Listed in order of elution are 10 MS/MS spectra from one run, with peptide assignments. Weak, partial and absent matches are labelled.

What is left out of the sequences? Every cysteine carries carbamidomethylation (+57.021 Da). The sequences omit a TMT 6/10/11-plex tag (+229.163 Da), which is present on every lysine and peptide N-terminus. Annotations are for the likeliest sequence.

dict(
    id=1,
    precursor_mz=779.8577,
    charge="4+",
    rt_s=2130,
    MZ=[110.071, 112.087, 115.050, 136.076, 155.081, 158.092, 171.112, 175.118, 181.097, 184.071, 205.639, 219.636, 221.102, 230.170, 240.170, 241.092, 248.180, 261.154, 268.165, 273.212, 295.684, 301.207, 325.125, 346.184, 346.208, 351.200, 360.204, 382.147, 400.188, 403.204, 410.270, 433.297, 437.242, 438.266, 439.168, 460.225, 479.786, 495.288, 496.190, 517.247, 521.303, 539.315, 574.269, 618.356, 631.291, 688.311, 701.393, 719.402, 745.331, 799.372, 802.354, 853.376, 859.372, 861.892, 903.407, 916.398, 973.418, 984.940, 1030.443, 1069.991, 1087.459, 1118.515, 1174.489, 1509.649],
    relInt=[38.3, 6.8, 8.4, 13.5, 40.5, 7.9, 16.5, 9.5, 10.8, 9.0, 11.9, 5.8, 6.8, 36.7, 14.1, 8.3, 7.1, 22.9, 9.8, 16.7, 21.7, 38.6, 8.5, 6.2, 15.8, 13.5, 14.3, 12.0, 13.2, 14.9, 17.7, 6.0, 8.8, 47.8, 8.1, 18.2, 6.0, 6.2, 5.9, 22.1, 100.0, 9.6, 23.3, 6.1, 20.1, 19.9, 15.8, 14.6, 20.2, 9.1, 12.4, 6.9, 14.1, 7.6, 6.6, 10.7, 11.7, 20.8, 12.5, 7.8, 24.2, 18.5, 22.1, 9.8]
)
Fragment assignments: [(110.071, "immonium H"), (112.087, "immonium R-NH3"), (115.050, "int GG"), (136.076, "immonium Y"), (155.081, "int PG"), (158.092, "y1-NH3"), (171.112, "int GI"), (175.118, "y1"), (219.636, "b2++"), (230.170, "cleaved tag"), (261.154, "b3-H2O++"), (268.165, "int PGI"), (273.212, "a1"), (301.207, "b1"), (346.184, "y4"), (360.204, "b5-H3PO4++"), (400.188, "b5-H2O++"), (403.204, "y5"), (410.270, "a2"), (437.242, "b7-H3PO4++"), (438.266, "b2"), (460.225, "y6"), (517.247, "y7"), (521.303, "b3-H2O"), (539.315, "b3"), (574.269, "y8"), (618.356, "b4-H2O"), (631.291, "y9"), (688.311, "y10"), (719.402, "b5-H3PO4"), (745.331, "y11"), (799.372, "b5-H2O"), (802.354, "y12"), (853.376, "y23-NH3++"), (859.372, "y13"), (861.892, "y23++"), (916.398, "y14"), (973.418, "y15"), (1030.443, "y16"), (1087.459, "y17"), (1174.489, "y18"), (1509.649, "y21")]
Interpretation: AHTPT[Phospho]PGIYM[Oxidation]GRPTHSGGGGGGGGGGGGGGGGR
Certainty: weak, 55%
Not ruled out: AHT[Phospho]PTPGIYM[Oxidation]GRPTHSGGGGGGGGGGGGGGGGR (weak, 40%)

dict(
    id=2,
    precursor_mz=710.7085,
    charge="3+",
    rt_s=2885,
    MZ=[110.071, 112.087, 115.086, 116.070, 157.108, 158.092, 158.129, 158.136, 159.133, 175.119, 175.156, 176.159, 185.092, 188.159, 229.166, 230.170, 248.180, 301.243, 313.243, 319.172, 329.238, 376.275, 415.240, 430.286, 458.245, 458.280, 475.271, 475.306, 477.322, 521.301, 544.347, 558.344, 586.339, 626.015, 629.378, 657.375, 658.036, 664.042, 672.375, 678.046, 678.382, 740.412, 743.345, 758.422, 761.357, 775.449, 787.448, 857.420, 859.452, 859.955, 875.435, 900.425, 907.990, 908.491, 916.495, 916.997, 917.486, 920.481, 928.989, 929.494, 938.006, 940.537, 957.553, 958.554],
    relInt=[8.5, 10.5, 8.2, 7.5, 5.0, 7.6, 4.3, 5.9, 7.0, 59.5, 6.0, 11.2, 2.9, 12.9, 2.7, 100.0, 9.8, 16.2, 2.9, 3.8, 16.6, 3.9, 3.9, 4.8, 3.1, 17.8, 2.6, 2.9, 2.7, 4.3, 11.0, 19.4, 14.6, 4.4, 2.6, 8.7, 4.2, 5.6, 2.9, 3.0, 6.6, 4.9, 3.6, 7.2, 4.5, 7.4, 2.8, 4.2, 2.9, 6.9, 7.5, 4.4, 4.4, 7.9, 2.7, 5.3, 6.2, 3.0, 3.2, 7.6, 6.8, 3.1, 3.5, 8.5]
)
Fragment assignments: [(112.087, "immonium R-NH3"), (157.108, "y1-H2O"), (158.092, "y1-NH3"), (175.119, "y1"), (230.170, "cleaved tag"), (301.243, "a1"), (329.238, "b1"), (430.286, "a2"), (458.245, "y4-NH3"), (458.280, "b2"), (475.271, "y4"), (558.344, "b6++"), (586.339, "b3"), (629.378, "a4"), (657.375, "b4"), (678.046, "prec-H3PO4+++"), (678.382, "prec-H3PO4+++ 13C"), (740.412, "b5-H2O"), (758.422, "b5")]
Interpretation: VEQATKPS[Phospho]FESGRR
Certainty: strong, 95%
Precursor error: +0.0 ppm
Share of listed intensity explained: 56%

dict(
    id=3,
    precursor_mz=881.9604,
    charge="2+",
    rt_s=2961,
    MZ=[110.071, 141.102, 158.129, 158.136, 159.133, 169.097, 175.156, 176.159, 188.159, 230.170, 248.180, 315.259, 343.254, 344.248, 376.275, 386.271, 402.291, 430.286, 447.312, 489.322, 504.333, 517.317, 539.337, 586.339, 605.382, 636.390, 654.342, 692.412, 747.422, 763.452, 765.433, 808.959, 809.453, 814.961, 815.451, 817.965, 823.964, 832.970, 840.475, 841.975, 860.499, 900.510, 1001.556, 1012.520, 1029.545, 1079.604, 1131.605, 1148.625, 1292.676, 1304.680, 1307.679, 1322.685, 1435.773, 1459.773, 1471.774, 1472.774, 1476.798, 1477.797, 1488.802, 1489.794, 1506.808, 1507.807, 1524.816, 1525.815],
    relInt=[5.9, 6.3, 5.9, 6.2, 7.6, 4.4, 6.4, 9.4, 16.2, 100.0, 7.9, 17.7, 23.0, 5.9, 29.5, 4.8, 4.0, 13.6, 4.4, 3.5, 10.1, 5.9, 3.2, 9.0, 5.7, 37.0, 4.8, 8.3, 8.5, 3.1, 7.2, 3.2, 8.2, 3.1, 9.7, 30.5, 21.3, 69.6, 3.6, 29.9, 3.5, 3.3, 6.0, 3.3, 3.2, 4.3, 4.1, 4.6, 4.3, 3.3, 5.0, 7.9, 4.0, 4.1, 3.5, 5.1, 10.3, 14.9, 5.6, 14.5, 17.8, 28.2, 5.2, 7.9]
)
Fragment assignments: [(230.170, "cleaved tag"), (315.259, "a1"), (343.254, "b1"), (376.275, "y1"), (402.291, "a2"), (430.286, "b2"), (489.322, "a3"), (517.317, "b3"), (539.337, "y2"), (586.339, "b4-H3PO4"), (636.390, "y3"), (747.422, "y4-H2O"), (765.433, "y4"), (832.970, "prec-H3PO4++"), (900.510, "b7-H3PO4"), (1029.545, "b8-H3PO4"), (1079.604, "y7"), (1148.625, "y8-H3PO4"), (1322.685, "y10-H3PO4")]
Interpretation: LSSS[Phospho]ASREPYK
Certainty: strong, 95%
Precursor error: -0.3 ppm
Share of listed intensity explained: 48%

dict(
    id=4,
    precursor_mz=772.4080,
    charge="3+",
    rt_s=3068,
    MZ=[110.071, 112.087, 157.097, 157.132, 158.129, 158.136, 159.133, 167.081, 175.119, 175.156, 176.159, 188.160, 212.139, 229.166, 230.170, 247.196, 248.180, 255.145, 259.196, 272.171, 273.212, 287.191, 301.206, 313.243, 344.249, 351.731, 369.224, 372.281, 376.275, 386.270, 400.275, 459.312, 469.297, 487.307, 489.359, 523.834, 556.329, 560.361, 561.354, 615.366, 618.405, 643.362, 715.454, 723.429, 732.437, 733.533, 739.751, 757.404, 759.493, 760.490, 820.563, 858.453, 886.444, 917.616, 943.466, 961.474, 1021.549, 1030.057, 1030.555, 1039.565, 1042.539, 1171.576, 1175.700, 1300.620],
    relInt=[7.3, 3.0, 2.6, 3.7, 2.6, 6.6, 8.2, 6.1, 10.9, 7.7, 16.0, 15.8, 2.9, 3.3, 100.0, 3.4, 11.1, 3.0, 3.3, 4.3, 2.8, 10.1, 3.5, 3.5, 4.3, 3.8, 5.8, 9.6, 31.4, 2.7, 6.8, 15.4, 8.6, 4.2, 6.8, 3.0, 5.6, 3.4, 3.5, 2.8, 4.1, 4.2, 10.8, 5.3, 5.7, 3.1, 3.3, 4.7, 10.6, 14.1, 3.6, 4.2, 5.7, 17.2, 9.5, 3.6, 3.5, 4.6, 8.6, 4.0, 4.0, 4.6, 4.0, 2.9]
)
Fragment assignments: [(230.170, "cleaved tag"), (259.196, "a1"), (287.191, "b1"), (372.281, "a2"), (376.275, "y1"), (400.275, "b2"), (459.312, "y4++"), (469.297, "b3-H2O"), (487.307, "b3"), (523.834, "y5++"), (556.329, "b4-H3PO4"), (643.362, "b5-H3PO4"), (733.533, "y2"), (739.751, "prec-H3PO4+++"), (757.404, "b6-H3PO4"), (820.563, "y3"), (886.444, "b7-H3PO4"), (917.616, "y4"), (943.466, "b8-H3PO4"), (961.474, "b14-H2O++"), (1042.539, "b9-H3PO4"), (1171.576, "b10-H3PO4"), (1175.700, "y6"), (1300.620, "b11-H3PO4")]
Interpretation: GISS[Phospho]SNEGVEEPSKK
Certainty: weak, 55%
Not ruled out: GISSS[Phospho]NEGVEEPSKK (very weak, 35%); GIS[Phospho]SSNEGVEEPSKK (very weak, 5%)

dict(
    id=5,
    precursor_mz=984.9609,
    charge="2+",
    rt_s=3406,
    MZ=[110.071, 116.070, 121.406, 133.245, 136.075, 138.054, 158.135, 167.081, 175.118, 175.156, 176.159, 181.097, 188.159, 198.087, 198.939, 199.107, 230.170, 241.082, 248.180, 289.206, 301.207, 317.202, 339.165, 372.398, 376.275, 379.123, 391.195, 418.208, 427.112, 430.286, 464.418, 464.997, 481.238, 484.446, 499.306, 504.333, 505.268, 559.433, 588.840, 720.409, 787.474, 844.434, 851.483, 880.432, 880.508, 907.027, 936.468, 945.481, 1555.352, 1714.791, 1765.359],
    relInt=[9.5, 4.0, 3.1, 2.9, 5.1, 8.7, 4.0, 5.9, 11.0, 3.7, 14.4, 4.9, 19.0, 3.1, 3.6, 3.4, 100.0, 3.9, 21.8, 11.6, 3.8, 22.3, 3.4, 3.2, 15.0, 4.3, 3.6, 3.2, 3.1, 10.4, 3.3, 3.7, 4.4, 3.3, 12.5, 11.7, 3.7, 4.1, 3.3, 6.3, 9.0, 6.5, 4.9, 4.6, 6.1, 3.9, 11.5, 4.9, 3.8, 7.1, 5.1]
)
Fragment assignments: [(230.170, "cleaved tag"), (289.206, "a1"), (317.202, "b1"), (376.275, "y1"), (430.286, "b2"), (499.306, "b3-H3PO4"), (504.333, "y2"), (720.409, "y4"), (844.434, "b7-H3PO4"), (880.432, "y5")]
Interpretation: SLS[Phospho]SGSNFCSEQK
Certainty: moderate, 80%
Not ruled out: SLSSGS[Phospho]NFCSEQK (very weak, 10%); SLSS[Phospho]GSNFCSEQK (very weak, 10%)

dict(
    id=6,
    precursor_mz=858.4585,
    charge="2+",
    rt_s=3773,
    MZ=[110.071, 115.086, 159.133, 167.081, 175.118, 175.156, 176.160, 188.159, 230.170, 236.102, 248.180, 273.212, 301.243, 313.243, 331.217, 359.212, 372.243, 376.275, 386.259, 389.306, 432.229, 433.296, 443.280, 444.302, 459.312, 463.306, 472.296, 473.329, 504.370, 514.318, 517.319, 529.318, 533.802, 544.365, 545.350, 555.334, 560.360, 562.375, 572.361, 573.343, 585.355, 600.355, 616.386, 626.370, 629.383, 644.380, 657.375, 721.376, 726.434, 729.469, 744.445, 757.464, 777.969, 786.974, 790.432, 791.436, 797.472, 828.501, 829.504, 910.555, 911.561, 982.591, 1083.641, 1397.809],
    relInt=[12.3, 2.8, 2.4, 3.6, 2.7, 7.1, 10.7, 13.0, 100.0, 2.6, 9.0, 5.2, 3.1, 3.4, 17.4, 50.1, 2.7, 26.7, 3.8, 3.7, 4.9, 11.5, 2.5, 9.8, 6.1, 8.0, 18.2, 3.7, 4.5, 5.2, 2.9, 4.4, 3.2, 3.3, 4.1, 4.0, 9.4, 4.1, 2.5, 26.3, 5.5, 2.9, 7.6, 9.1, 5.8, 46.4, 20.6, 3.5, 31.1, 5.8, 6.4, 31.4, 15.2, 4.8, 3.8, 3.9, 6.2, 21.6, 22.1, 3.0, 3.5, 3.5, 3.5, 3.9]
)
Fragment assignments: [(230.170, "cleaved tag"), (331.217, "a1"), (359.212, "b1"), (376.275, "y1"), (444.302, "a2"), (459.312, "y2-CH4SO"), (472.296, "b2"), (545.350, "a3"), (555.334, "b3-H2O"), (560.360, "y3-CH4SO"), (573.343, "b3"), (616.386, "a4"), (626.370, "b4-H2O"), (644.380, "b4"), (729.469, "a5"), (757.464, "b5"), (790.432, "y5-H3PO4"), (828.501, "b6"), (829.504, "b6 13C")]
Interpretation: EITALAPS[Phospho]TM[Oxidation]K
Certainty: moderate, 80%
Not ruled out: EITALAPST[Phospho]M[Oxidation]K (very weak, 20%)

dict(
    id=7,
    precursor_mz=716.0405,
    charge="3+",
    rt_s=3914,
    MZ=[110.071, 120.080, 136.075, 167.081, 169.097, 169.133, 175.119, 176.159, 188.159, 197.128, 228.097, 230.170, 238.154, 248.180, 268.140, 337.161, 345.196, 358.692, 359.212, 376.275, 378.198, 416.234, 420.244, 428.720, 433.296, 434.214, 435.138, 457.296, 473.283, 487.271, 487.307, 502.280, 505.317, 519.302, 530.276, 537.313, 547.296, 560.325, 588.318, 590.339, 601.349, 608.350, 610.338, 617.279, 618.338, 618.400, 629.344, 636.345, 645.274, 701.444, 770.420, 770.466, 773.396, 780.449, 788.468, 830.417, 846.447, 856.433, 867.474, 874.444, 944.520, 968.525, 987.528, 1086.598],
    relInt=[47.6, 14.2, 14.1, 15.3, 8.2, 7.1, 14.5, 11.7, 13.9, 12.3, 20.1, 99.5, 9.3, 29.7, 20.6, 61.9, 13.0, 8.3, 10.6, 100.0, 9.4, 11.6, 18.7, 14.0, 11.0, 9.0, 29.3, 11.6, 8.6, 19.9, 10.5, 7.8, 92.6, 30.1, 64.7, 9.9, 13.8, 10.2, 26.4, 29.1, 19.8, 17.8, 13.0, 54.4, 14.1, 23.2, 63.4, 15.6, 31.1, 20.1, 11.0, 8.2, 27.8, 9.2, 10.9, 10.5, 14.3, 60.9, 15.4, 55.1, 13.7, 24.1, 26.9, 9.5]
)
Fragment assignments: [(230.170, "cleaved tag"), (345.196, "b1"), (376.275, "y1"), (416.234, "b2"), (487.307, "y2-H2O"), (502.280, "a3"), (505.317, "y2"), (530.276, "b3"), (601.349, "a4"), (618.400, "y3"), (629.344, "b4"), (701.444, "y4-H3PO4"), (773.396, "b6"), (788.468, "y5-H3PO4"), (846.447, "a7"), (856.433, "b7-H2O"), (874.444, "b7"), (987.528, "b8"), (1086.598, "b9")]
Interpretation: DANVSGTLVSSST[Phospho]LEK
Certainty: weak, 50%
Not ruled out: DANVSGTLVSSS[Phospho]TLEK (very weak, 20%); DANVSGTLVS[Phospho]SSTLEK (very weak, 15%); DANVSGTLVSS[Phospho]STLEK (very weak, 15%)

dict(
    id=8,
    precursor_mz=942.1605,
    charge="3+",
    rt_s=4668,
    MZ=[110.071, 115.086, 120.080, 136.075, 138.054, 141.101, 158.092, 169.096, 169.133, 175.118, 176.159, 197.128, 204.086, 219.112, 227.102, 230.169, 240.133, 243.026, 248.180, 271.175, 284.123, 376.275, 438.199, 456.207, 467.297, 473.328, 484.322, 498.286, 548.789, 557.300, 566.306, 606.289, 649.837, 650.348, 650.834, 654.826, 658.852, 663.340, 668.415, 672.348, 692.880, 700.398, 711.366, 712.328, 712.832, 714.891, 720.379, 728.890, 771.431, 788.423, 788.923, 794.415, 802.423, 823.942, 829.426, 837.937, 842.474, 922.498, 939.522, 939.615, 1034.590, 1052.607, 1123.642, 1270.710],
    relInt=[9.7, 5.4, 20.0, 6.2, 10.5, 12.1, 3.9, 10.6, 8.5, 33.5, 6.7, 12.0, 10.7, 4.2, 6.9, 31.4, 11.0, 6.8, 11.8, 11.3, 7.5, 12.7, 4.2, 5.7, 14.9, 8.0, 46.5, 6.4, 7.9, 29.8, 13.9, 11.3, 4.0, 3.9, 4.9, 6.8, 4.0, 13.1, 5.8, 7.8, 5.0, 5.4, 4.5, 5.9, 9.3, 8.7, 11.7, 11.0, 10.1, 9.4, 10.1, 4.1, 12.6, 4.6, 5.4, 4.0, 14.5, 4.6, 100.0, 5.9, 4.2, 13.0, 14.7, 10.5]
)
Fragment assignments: [(120.080, "immonium F"), (141.101, "int PA-CO"), (158.092, "y1-NH3"), (169.096, "int PA"), (169.133, "int PV-CO"), (175.118, "y1"), (197.128, "int PV"), (219.112, "int FA"), (227.102, "int EP"), (230.169, "cleaved tag"), (240.133, "int PAA"), (271.175, "y2-NH3"), (456.207, "int PAASE"), (467.297, "y4-NH3"), (484.322, "y4"), (557.300, "b9-H3PO4++"), (606.289, "b9++"), (668.415, "b4-H2O"), (672.348, "b11-H3PO4++"), (700.398, "y6"), (712.328, "b11-H2O++"), (712.832, "b11-H2O++ 13C"), (728.890, "b12-H3PO4++"), (771.431, "y7"), (802.423, "b13-H3PO4++"), (837.937, "b14-H3PO4++"), (842.474, "y8"), (922.498, "y9-NH3"), (939.522, "y9"), (1034.590, "y10-H2O"), (1052.607, "y10"), (1123.642, "y11"), (1270.710, "y12")]
Interpretation: RRGSSGS[Phospho]VDETLFALPAASEPVIR
Certainty: very weak, 35%
Not ruled out: RRGS[Phospho]SGSVDETLFALPAASEPVIR (very weak, 30%); RRGSS[Phospho]GSVDETLFALPAASEPVIR (very weak, 20%)

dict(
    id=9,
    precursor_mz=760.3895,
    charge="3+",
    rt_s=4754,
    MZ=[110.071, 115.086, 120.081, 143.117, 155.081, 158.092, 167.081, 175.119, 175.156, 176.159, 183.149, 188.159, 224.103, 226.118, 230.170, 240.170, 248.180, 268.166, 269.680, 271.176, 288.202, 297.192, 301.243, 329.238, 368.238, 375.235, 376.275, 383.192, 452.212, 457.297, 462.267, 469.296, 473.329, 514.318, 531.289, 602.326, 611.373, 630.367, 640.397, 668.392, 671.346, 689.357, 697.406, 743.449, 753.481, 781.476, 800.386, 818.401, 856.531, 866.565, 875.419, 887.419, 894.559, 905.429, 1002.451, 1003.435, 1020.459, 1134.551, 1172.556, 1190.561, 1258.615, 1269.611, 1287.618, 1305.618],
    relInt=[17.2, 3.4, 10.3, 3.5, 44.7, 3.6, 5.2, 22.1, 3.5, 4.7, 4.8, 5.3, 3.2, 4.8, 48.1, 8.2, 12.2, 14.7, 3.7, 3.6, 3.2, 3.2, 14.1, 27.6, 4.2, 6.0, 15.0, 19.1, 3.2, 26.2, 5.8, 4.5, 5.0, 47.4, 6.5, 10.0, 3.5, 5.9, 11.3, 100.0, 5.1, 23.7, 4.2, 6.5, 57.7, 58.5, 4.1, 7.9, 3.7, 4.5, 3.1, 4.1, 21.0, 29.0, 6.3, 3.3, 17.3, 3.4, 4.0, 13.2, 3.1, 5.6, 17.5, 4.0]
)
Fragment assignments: [(155.081, "int GP"), (158.092, "y1-NH3"), (175.119, "y1"), (230.170, "cleaved tag"), (268.166, "int PGI"), (271.176, "y2-NH3"), (288.202, "y2"), (301.243, "a1"), (329.238, "b1"), (375.235, "y3"), (383.192, "int PGLD"), (457.297, "b2"), (462.267, "y4"), (514.318, "b3"), (531.289, "y5-H3PO4"), (602.326, "y6-H3PO4"), (611.373, "b4"), (640.397, "a5"), (668.392, "b5"), (689.357, "y7-H3PO4"), (753.481, "a6"), (781.476, "b6"), (818.401, "y8-H3PO4"), (866.565, "a7"), (894.559, "b7"), (905.429, "y9-H3PO4"), (1020.459, "y10-H3PO4"), (1190.561, "y12-H3PO4"), (1287.618, "y13-H3PO4")]
Interpretation: VQGPGILPGLDSESAS[Phospho]SSIR
Certainty: strong, 90%
Precursor error: +2.5 ppm
Share of listed intensity explained: 78%

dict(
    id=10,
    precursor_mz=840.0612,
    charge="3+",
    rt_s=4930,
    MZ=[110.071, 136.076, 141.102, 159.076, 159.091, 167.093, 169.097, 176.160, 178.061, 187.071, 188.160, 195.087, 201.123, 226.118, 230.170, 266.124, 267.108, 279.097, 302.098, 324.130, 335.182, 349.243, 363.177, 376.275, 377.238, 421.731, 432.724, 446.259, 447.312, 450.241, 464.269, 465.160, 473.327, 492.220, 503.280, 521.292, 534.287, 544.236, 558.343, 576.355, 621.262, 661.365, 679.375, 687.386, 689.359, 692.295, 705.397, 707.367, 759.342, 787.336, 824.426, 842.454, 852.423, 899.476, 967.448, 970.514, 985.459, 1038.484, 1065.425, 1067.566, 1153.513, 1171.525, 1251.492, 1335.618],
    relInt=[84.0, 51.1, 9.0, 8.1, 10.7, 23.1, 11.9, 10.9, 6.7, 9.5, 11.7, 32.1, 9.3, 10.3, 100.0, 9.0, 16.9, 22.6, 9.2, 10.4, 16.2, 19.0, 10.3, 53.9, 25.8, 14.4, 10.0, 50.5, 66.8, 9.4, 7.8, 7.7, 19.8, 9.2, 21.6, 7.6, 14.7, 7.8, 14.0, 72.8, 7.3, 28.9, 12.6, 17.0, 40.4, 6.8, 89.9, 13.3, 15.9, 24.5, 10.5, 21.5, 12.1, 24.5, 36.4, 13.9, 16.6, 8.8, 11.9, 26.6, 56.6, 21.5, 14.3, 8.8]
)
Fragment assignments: [(110.071, "immonium H"), (136.076, "immonium Y"), (141.102, "int PA-CO"), (159.076, "int DA-CO"), (159.091, "immonium W"), (167.093, "int GH-CO"), (169.097, "int PA"), (187.071, "int DA"), (195.087, "int GH"), (201.123, "int LS"), (226.118, "int PAG"), (230.170, "cleaved tag"), (266.124, "int AGH"), (267.108, "int HE"), (279.097, "int YD"), (302.098, "int DAD"), (324.130, "int GHE"), (349.243, "a1"), (363.177, "int PAGH"), (376.275, "y1"), (377.238, "b1"), (421.731, "y5++"), (446.259, "b2-H3PO4"), (447.312, "y2"), (450.241, "y6++"), (465.160, "int YDAD"), (492.220, "int PAGHE"), (503.280, "b3-H3PO4"), (534.287, "y8++"), (544.236, "b2"), (558.343, "y3-H2O"), (576.355, "y3"), (621.262, "int PAGHEE"), (687.386, "y4-H2O"), (689.359, "b4-H3PO4"), (705.397, "y4"), (759.342, "a4"), (787.336, "b4"), (842.454, "y5"), (852.423, "b5-H3PO4"), (899.476, "y6"), (967.448, "b6-H3PO4"), (970.514, "y7"), (1038.484, "b7-H3PO4"), (1065.425, "b6"), (1067.566, "y8"), (1153.513, "b8-H3PO4"), (1251.492, "b8")]
Interpretation: FS[Phospho]GWYDADLSPAGHEEAK
Certainty: very strong, 99%
Precursor error: -0.1 ppm
Share of listed intensity explained: 86%

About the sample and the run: Sample: Homo sapiens. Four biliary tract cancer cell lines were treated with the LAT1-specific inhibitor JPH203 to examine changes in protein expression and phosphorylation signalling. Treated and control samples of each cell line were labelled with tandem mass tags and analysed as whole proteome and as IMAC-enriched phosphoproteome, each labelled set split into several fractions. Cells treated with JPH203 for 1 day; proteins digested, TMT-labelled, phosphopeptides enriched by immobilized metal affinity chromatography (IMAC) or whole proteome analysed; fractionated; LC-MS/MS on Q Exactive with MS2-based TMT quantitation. Sample conditions: strain: KKU-100; material: biliary tract cancer cells; extract: IMAC phosphopeptide enrichment. Enzyme used for proteolysis: trypsin. MS used: Q Exactive.